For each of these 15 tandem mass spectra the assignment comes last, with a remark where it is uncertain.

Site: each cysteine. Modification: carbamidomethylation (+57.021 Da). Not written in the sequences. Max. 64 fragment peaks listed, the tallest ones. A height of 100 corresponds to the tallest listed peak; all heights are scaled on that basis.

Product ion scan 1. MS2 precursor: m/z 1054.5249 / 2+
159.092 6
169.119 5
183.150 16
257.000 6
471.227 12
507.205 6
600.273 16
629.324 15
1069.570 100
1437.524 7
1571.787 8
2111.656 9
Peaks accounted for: 629.324 (y5), 1069.570 (y9), 1571.787 (y13), 471.227 (int PIME), 600.273 (int PIMEE)
Top candidate: YYPIMEEIPVMLPDELR - 60%
Measured neutral mass: 2107.035 Da

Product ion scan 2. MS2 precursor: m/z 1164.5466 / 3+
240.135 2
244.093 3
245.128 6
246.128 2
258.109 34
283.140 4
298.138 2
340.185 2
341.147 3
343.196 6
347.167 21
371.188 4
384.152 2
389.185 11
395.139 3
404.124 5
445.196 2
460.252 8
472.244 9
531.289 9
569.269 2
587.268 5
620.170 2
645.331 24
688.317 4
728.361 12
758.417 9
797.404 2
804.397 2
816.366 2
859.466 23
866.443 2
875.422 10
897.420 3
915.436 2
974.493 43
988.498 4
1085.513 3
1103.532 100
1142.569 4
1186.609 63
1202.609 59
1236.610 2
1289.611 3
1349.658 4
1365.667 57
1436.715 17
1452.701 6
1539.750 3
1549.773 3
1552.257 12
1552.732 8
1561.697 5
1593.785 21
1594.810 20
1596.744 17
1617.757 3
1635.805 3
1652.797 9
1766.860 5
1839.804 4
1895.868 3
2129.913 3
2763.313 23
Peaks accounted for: 347.167 (y3), 460.252 (y4), 531.289 (y5), 645.331 (y6), 758.417 (y7), 859.466 (y8), 974.493 (y9), 1103.532 (y10), 1202.609 (y11), 1365.667 (y12), 1436.715 (y13), 1596.744 (y14), 1839.804 (y16), 1617.757 (y29(2+)), 258.109 (b3), 371.188 (b4), 472.244 (b5), 587.268 (b6), 688.317 (b7), 816.366 (b8), 915.436 (b9), 1236.610 (b12), 1452.701 (b14), 1539.750 (b15), 1652.797 (b16), 1766.860 (b17), 1085.513 (y10-H2O), 1635.805 (b16-NH3), 875.422 (b17-NH3(2+)), 343.196 (a4), 244.093 (int NE), 395.139 (int CAY), 404.124 (int NEC), 445.196 (int DLTD)
Top candidate: AADLTDTQVAIHTDSINECAYVEDTINAIDGR - 99%
Elemental formula: C145H231N41O57S; Calculated monoisotopic mass: 3490.6158 Da; Precursor mass error: +0.6 ppm; Intensity explained: 69%; Species: Nitrososphaera viennensis; Measured neutral mass: 3490.618 Da

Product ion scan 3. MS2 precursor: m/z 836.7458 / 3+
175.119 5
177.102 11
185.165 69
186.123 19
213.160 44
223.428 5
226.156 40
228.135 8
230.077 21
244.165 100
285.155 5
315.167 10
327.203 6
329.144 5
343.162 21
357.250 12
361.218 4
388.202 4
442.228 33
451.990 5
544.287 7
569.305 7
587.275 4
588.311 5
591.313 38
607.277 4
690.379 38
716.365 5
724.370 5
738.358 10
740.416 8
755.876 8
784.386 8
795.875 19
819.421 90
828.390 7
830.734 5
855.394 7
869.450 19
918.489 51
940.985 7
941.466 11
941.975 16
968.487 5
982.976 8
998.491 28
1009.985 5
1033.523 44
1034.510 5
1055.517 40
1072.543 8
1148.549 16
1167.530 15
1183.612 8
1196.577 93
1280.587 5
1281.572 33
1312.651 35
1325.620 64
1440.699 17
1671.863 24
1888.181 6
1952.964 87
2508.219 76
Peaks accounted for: 175.119 (y1), 361.218 (y3), 591.313 (y5), 690.379 (y6), 819.421 (y7), 918.489 (y8), 1033.523 (y9), 1196.577 (y10), 1325.620 (y11), 755.876 (y13(2+)), 982.976 (y17(2+)), 544.287 (b6), 740.416 (b8), 869.450 (b9), 998.491 (b10), 1055.517 (b11), 1183.612 (b12), 1312.651 (b13), 738.358 (b14(2+)), 795.875 (b15(2+)), 1009.985 (b19(2+)), 177.102 (a2), 830.734 (precursor-H2O(3+)), 2508.219 (precursor), 186.123 (int GK), 226.156 (int PK), 315.167 (int EGK)
Top candidate: GFGGPKPVEEGKEYDVEVTEVSR - 99%
Elemental formula: C110H170N28O39; Calculated monoisotopic mass: 2507.2180 Da; Precursor mass error: -1.0 ppm; Intensity explained: 55%; Species: Nitrososphaera viennensis; Measured neutral mass: 2507.216 Da

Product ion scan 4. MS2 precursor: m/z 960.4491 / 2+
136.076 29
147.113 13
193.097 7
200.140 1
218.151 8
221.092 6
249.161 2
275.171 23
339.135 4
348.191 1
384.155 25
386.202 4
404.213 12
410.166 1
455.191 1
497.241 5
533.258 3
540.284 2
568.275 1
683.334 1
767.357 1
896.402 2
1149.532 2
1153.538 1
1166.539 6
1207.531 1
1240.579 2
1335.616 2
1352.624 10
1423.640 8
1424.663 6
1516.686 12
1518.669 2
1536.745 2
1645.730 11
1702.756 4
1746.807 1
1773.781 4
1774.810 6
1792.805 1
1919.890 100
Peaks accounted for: 147.113 (y1), 218.151 (y2), 275.171 (y3), 404.213 (y4), 533.258 (y5), 767.357 (y7), 896.402 (y8), 1166.539 (y10), 1352.624 (y11), 1423.640 (y12), 1536.745 (y13), 221.092 (b2), 384.155 (b3), 497.241 (b4), 568.275 (b5), 1153.538 (b9), 1240.579 (b10), 1516.686 (b12), 1645.730 (b13), 1702.756 (b14), 1773.781 (b15), 200.140 (y2-H2O), 386.202 (y4-H2O), 1149.532 (y10-NH3), 1335.616 (y11-NH3), 193.097 (a2), 540.284 (a5), 1919.890 (precursor), 348.191 (int YLA), 136.076 (Imm-Y)
Top candidate: GYYLAWNRESFEEGAK - 99%
Elemental formula: C88H122N22O27; Calculated monoisotopic mass: 1918.8850 Da; Precursor mass error: -0.7 ppm; Intensity explained: 92%; Species: Nitrososphaera viennensis; Measured neutral mass: 1918.884 Da

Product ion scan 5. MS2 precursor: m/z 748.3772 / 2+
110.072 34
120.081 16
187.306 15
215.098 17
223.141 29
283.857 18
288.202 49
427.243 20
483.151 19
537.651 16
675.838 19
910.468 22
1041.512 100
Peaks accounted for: 288.202 (y2), 910.468 (y7), 1041.512 (y8), 110.072 (Imm-H), 120.081 (Imm-F)
Top candidate: LFGHMNEHLEIR - 90%
Elemental formula: C66H102N20O18S; Calculated monoisotopic mass: 1494.7402 Da; Precursor mass error: -0.2 ppm; Intensity explained: 59%; Species: Nitrososphaera viennensis; Measured neutral mass: 1494.740 Da

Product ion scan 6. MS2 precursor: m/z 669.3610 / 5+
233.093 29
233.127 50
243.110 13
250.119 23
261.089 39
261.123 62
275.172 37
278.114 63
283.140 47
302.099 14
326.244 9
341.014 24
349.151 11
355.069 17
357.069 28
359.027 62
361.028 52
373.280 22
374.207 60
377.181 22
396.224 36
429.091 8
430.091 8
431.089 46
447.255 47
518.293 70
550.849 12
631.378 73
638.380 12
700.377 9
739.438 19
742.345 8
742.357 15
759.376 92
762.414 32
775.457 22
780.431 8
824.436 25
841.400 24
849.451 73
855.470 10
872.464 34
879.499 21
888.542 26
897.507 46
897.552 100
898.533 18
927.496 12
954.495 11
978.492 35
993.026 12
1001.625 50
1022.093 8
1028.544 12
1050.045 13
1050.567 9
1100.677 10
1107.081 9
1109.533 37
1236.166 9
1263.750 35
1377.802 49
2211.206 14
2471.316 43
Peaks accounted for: 373.280 (y3), 897.552 (y8), 927.496 (y17(2+)), 993.026 (y18(2+)), 2211.206 (y20), 2471.316 (y22), 1236.166 (y22(2+)), 824.436 (y22(3+)), 278.114 (b2), 349.151 (b3), 759.376 (b7), 872.464 (b8), 1028.544 (b28(3+)), 261.089 (b2-NH3), 742.357 (b7-NH3), 250.119 (a2), 283.140 (int PGQ), 374.207 (int LPY), 396.224 (int PGQL)
Top candidate: YNAKPGQLPYILMGDKAIEDLDVRPGDIIK - 90%
Elemental formula: C151H244N38O45S; Calculated monoisotopic mass: 3341.7693 Da; Precursor mass error: -0.2 ppm; Intensity explained: 34%; Species: Nitrososphaera viennensis; Measured neutral mass: 3341.769 Da

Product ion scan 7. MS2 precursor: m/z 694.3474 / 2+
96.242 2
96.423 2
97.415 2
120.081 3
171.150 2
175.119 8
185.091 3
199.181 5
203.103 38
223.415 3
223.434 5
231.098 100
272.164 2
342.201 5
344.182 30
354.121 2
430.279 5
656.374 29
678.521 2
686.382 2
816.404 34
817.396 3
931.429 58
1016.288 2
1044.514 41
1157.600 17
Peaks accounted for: 175.119 (y1), 430.279 (y4), 656.374 (y6), 816.404 (y7), 931.429 (y8), 1044.514 (y9), 1157.600 (y10), 231.098 (b2), 344.182 (b3), 203.103 (a2), 342.201 (int ILD)
Top candidate: TEILDCPEGVVR - 99%
Elemental formula: C58H98N16O21S; Calculated monoisotopic mass: 1386.6813 Da; Precursor mass error: -0.8 ppm; Intensity explained: 90%; Species: Nitrososphaera viennensis; Measured neutral mass: 1386.680 Da

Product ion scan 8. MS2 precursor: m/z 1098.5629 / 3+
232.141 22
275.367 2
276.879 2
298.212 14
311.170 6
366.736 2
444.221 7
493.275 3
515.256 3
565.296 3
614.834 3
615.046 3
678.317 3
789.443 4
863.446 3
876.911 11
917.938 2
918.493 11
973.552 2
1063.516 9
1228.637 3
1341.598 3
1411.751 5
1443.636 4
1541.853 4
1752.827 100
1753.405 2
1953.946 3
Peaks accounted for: 232.141 (y2), 444.221 (y4), 515.256 (y5), 678.317 (y6), 863.446 (y8), 1063.516 (y10), 1341.598 (y12), 1752.827 (y16), 876.911 (y16(2+)), 298.212 (b3), 789.443 (b7), 918.493 (b8), 565.296 (b10(2+)), 1228.637 (b11), 614.834 (b11(2+)), 1541.853 (b14), 1411.751 (b13-NH3), 311.170 (int PNV)
Top candidate: ALLFSKEEPNVLSIPVNTYDAEGKYAPDGR - 90%
Elemental formula: C148H229N37O48; Calculated monoisotopic mass: 3292.6616 Da; Precursor mass error: +1.6 ppm; Intensity explained: 90%; Species: Nitrososphaera viennensis; Measured neutral mass: 3292.667 Da

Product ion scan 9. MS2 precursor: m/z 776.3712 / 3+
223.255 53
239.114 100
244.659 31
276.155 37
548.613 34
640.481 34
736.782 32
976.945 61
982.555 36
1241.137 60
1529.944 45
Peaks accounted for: 276.155 (y2), 239.114 (b2), 976.945 (b16(2+))
Top candidate: HTETQEVEERELNVEEVEK - 60%
Measured neutral mass: 2326.092 Da

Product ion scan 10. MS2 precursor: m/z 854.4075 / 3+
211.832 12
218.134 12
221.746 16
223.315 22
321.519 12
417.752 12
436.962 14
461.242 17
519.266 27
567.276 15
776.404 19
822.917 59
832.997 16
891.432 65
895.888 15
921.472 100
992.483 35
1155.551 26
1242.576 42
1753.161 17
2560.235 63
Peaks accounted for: 519.266 (y4), 776.404 (y6), 891.432 (y7), 992.483 (y8), 1155.551 (y9), 1242.576 (y10), 921.472 (b8), 461.242 (b8(2+)), 567.276 (b10(2+))
Top candidate: KGIQEIHDPDWSYTDEKTGWR - 90%
Elemental formula: C114H165N31O37; Calculated monoisotopic mass: 2560.1983 Da; Precursor mass error: +0.9 ppm; Intensity explained: 56%; Species: Nitrososphaera viennensis; Measured neutral mass: 2560.201 Da

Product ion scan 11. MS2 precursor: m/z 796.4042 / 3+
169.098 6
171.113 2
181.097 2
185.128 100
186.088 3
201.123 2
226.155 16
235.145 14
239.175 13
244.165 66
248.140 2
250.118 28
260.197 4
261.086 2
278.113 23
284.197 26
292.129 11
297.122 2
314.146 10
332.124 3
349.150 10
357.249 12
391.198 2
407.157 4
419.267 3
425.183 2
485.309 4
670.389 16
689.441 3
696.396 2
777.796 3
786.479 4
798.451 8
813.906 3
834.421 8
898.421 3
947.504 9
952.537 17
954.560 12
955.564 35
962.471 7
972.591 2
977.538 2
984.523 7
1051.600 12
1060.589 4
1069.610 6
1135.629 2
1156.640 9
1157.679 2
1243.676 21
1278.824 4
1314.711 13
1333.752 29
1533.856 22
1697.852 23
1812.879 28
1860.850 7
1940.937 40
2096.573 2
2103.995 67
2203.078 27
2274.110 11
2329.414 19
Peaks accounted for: 244.165 (y2), 357.249 (y3), 485.309 (y4), 670.389 (y6), 798.451 (y7), 984.523 (y8), 813.906 (y13(2+)), 1697.852 (y14), 1812.879 (y15), 1940.937 (y16), 2103.995 (y17), 2203.078 (y18), 2274.110 (y19), 185.128 (b2), 284.197 (b3), 226.155 (y2-H2O), 171.113 (int AV), 186.088 (int QG), 292.129 (int YQ), 314.146 (int QGQ), 391.198 (int VYQ), 407.157 (int YQD)
Top candidate: IAVYQDAGERNWWQGQQLPK - 99%
Elemental formula: C108H159N31O31; Calculated monoisotopic mass: 2386.1818 Da; Precursor mass error: +3.7 ppm; Intensity explained: 56%; Species: Nitrososphaera viennensis; Measured neutral mass: 2386.191 Da

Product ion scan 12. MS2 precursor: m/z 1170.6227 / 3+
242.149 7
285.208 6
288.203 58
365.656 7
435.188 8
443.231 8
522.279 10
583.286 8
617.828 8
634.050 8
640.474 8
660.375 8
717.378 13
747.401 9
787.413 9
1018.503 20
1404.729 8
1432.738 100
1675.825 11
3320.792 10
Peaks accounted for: 288.203 (y2), 660.375 (y6), 1018.503 (y9), 1432.738 (y13), 1675.825 (y15), 242.149 (b2), 617.828 (b11-H2O(2+))
Top candidate: QLYTIGGKDYLIVIGSLNEPAFVDDKTGVDLR - 60%
Measured neutral mass: 3508.846 Da

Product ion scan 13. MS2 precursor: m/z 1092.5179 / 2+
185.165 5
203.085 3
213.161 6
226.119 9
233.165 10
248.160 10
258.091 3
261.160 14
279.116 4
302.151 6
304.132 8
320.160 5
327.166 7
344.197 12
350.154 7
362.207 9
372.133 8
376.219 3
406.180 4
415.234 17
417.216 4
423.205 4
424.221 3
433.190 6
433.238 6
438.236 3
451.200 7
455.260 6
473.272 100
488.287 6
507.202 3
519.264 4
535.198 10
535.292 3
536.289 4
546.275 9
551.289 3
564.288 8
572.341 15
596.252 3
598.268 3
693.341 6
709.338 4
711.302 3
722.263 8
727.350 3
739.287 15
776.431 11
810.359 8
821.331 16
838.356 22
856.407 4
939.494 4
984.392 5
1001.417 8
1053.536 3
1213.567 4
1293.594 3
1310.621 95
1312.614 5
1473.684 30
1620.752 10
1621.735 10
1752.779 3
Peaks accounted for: 248.160 (y2), 376.219 (y3), 473.272 (y4), 572.341 (y5), 776.431 (y7), 939.494 (y8), 1053.536 (y9), 1213.567 (y10), 1310.621 (y11), 1473.684 (y12), 1620.752 (y13), 261.160 (b2), 362.207 (b3), 564.288 (b5), 455.260 (y4-H2O), 1293.594 (y11-NH3), 344.197 (b3-H2O), 415.234 (b4-H2O), 546.275 (b5-H2O), 693.341 (b6-H2O), 856.407 (b7-H2O), 233.165 (a2), 536.289 (a5), 203.085 (int AM), 226.119 (int PQ), 258.091 (int PC), 279.116 (int MF), 302.151 (int FTA-H2O), 304.132 (int TAM), 320.160 (int FTA), 327.166 (int PQT), 350.154 (int AMF), 372.133 (int PCN), 451.200 (int FTAM), 535.198 (int YPCN), 739.287 (int PCNYGF)
Top candidate: LFTAMFYPCNYGFVPQTK - 99%
Elemental formula: C104H146N22O26S2; Calculated monoisotopic mass: 2183.0220 Da; Precursor mass error: -0.3 ppm; Intensity explained: 75%; Species: Nitrososphaera viennensis; Measured neutral mass: 2183.021 Da

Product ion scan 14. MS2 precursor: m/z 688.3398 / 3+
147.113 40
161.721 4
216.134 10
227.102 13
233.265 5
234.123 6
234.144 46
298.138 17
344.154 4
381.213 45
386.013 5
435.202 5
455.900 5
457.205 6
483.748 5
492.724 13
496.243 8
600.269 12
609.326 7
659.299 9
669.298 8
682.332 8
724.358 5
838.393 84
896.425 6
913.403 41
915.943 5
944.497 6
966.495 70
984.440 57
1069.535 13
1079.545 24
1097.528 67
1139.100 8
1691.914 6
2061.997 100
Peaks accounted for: 147.113 (y1), 234.144 (y2), 381.213 (y3), 496.243 (y4), 609.326 (y5), 724.358 (y6), 838.393 (y7), 966.495 (y8), 483.748 (y8(2+)), 600.269 (b5), 344.154 (b6(2+)), 913.403 (b8), 457.205 (b8(2+)), 984.440 (b9), 492.724 (b9(2+)), 1097.528 (b10), 216.134 (y2-H2O), 669.298 (b6-H2O), 1069.535 (a10), 682.332 (precursor-H2O(3+)), 227.102 (int PE), 298.138 (int PEA)
Top candidate: QRDEASPEAIKNDLDFSK - 99%
Elemental formula: C87H139N25O33; Calculated monoisotopic mass: 2061.9967 Da; Precursor mass error: +0.4 ppm; Intensity explained: 75%; Species: Nitrososphaera viennensis; Measured neutral mass: 2061.998 Da

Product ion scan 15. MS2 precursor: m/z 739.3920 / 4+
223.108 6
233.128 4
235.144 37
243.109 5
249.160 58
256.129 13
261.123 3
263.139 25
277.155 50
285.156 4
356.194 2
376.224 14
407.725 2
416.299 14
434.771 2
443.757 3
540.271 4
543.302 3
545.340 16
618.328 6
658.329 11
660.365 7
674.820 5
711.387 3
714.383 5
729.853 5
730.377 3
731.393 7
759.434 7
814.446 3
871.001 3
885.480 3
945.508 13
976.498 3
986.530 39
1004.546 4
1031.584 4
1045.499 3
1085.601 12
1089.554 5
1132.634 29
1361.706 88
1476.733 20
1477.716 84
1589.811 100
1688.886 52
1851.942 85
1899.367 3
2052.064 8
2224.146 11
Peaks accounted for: 416.299 (y3), 545.340 (y4), 660.365 (y5), 759.434 (y6), 1031.584 (y9), 1132.634 (y10), 1361.706 (y13), 1476.733 (y14), 1589.811 (y15), 1688.886 (y16), 1851.942 (y17), 2052.064 (y19), 2224.146 (y21), 277.155 (b2), 376.224 (b3), 618.328 (b6), 1004.546 (b10), 714.383 (b7-NH3), 814.446 (b8-H2O), 885.480 (b9-H2O), 986.530 (b10-H2O), 1085.601 (b11-H2O), 1089.554 (b22-H2O(2+)), 249.160 (a2), 235.144 (int YV-CO), 243.109 (int ANG), 263.139 (int YV), 285.156 (int VAN), 356.194 (int ANGI)
Top candidate: IYVANGITATVYVIDGGDTGSKVDEIRK - 99%
Elemental formula: C130H212N34O44; Calculated monoisotopic mass: 2953.5397 Da; Precursor mass error: -0.3 ppm; Intensity explained: 80%; Species: Nitrososphaera viennensis; Measured neutral mass: 2953.539 Da

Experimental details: Material from Nitrososphaera viennensis EN76 was analysed. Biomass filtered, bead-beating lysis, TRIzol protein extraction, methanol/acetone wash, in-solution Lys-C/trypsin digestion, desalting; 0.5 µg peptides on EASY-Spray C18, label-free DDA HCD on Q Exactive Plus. Proteolysis was carried out with trypsin. Instrument | Q Exactive Plus. Note that fragments of known charge are reported as if singly charged.